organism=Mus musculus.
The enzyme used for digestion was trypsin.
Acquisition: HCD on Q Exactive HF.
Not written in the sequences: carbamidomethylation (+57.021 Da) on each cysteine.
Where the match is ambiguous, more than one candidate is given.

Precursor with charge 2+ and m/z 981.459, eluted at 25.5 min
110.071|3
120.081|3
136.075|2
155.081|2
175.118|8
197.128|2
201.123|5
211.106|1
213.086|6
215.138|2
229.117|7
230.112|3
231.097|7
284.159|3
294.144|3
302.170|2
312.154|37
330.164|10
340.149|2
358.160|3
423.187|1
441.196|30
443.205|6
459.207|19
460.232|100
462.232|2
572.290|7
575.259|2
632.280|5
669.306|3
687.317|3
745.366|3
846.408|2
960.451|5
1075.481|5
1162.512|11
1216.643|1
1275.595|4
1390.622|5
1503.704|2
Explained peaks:
175.118	y1 +R
460.232	y4 +PGM
575.259	y5 +D
632.280	y6 +G
745.366	y7 +L
846.408	y8 +T
960.451	y9 +N
1075.481	y10 +D
1162.512	y11 +S
1275.595	y12 +L
1390.622	y13 +D
1503.704	y14 +L
229.117	b2 +[+27.9949]-SL
330.164	b3 +T
459.207	b4 +E
572.290	b5 +L
687.317	b6 +D
443.205	y4-NH3
211.106	b2-H2O
312.154	b3-H2O
441.196	b4-H2O
669.306	b6-H2O
201.123	a2
302.170	a3
155.081	int PG
197.128	int LT-H2O
213.086	int DP
215.138	int LT
231.097	int TE
340.149	int ELD-H2O
358.160	int ELD
Candidate peptides:
1) [+27.9949]-SLTELDLSDNTLGDPGMR [85%]
Molecular formula: C80H132N22O33S
Monoisotopic mass: 1960.9048 Da
Explained intensity: 94%
Protein: NACHT, LRR and PYD domains-containing protein 3 (Nlrp3, Q8R4B8)
Location: 739-756
Residues whose order the peaks leave open: S1-L2, P15-M17